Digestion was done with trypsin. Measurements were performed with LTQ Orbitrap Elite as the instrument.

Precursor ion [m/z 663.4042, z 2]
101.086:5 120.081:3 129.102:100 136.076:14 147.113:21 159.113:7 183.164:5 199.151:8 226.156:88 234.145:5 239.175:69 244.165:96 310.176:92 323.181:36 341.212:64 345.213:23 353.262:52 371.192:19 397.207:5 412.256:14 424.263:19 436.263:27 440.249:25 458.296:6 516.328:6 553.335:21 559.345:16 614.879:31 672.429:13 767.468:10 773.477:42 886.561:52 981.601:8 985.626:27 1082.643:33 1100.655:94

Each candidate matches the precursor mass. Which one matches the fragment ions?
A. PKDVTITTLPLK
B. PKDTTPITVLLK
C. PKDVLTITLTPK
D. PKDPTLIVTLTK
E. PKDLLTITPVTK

C fits best. Matched fragment ions of the b and y series: 8 for A, 5 for B, 17 for C, 5 for D and 5 for E.

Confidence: firm
Assigned peaks: 147.11 y1; 244.17 y2; 345.21 y3; 458.30 y4; 559.35 y5; 672.43 y6; 773.48 y7; 886.56 y8; 985.63 y9; 1100.66 y10; 614.88 y11++; 226.16 b2; 440.25 b4; 553.34 b5; 767.47 b7; 981.60 b9; 1082.64 b10; 129.10 y1-H2O; 412.26 a4